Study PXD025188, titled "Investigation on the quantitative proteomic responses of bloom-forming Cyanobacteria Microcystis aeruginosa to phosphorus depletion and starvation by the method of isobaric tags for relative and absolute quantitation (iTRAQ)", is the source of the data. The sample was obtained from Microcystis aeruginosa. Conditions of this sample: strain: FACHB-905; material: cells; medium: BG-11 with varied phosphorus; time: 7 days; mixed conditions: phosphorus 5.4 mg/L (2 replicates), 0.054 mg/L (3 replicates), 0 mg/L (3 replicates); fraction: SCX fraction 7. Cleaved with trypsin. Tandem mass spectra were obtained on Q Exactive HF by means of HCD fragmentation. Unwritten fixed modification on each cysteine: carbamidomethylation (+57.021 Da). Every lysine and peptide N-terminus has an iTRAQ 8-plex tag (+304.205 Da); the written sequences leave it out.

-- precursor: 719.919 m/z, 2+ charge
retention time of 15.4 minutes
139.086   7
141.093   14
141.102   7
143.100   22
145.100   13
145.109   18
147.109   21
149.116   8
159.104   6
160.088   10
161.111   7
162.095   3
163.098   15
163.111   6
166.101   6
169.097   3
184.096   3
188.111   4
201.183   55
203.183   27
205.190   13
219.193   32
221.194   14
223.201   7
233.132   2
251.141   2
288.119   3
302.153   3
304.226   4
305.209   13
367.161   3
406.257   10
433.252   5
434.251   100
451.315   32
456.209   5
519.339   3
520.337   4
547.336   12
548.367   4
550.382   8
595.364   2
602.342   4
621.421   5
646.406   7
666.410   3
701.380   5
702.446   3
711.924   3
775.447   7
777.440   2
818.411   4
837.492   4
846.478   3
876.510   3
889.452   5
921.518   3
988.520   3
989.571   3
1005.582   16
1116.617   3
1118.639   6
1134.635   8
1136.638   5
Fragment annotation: y1 451.315 | y2 550.382 | y3 621.421 | y5 837.492 | y7 1005.582 | b1 434.251 | b3 602.342 | b5 818.411 | b6 889.452 | b7 988.520 | a1 406.257 | internal ASE 288.119 | internal PASEA 456.209 | intact tag 305.209
Top candidate: EPASEAVK
Estimated confidence: good
Runners-up: none close
Mods: only the fixed ones; Molecular formula: C49[13C]14H107N15[15N]2O20; Monoisotopic mass: 1437.8289 Da; Order not fixed by the main ion series: P2-A3, S4-E5